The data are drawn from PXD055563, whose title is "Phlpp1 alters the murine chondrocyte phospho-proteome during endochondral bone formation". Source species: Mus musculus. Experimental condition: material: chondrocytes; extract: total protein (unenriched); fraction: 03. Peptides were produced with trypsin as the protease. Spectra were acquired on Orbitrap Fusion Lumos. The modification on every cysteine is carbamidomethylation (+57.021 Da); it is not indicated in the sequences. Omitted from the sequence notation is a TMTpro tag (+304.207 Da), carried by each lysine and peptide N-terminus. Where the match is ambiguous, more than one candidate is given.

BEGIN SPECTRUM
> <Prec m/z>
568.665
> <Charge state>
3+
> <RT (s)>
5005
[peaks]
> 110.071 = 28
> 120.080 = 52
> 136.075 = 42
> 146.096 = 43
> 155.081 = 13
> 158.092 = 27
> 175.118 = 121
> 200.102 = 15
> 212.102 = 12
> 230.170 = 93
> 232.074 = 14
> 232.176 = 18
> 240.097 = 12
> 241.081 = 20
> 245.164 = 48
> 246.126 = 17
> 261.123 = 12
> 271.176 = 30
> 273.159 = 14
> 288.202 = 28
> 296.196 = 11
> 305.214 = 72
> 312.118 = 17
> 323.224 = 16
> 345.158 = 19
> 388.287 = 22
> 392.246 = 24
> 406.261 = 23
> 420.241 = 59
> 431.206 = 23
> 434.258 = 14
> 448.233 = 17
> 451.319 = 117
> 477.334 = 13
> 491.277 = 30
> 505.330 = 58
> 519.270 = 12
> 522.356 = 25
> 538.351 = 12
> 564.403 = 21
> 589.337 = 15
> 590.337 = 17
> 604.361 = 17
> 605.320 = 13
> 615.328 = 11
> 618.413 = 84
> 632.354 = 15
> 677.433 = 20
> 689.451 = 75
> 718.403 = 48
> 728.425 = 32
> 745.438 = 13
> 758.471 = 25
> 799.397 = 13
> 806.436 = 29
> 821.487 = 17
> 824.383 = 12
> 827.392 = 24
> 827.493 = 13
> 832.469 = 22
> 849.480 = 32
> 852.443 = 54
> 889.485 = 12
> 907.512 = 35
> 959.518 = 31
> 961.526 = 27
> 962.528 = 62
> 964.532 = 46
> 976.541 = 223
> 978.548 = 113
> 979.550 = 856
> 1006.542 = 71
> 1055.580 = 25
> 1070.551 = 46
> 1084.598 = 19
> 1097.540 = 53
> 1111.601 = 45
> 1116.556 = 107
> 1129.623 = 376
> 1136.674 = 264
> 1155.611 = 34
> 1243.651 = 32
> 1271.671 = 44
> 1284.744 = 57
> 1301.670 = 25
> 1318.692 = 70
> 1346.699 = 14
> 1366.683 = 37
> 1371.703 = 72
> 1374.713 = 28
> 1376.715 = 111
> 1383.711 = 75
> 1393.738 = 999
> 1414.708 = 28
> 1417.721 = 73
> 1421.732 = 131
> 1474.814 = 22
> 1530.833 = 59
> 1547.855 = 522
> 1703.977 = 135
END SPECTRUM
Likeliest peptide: no confident match
Measured neutral mass: 1702.973 Da